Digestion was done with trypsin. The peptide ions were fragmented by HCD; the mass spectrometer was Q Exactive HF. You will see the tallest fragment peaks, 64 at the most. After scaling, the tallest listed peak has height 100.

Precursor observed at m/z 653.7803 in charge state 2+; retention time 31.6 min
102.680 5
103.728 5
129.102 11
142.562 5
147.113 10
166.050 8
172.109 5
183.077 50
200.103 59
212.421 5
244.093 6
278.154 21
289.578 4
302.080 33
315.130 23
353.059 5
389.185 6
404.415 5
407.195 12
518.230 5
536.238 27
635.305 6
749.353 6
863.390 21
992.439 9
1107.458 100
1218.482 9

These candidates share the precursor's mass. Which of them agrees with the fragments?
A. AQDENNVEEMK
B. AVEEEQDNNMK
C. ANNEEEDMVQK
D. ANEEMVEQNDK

A, AQDENNVEEMK. How many b and y ions match? 11 for A, 2 for B, 2 for C and 4 for D.

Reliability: 0.99
Marked peaks:
m/z 1107.458: y_9
m/z 200.103: b_2
m/z 183.077: b_2-NH3
m/z 536.238: y_4
m/z 315.130: b_3
m/z 863.390: y_7
m/z 278.154: y_2
m/z 407.195: y_3
m/z 129.102: y_1-H2O
m/z 147.113: y_1
m/z 992.439: y_8
m/z 1218.482: y_10-NH3
m/z 635.305: y_5
m/z 749.353: y_6
m/z 389.185: y_3-H2O
m/z 244.093: int(QD)
m/z 518.230: y_4-H2O
m/z 172.109: a_2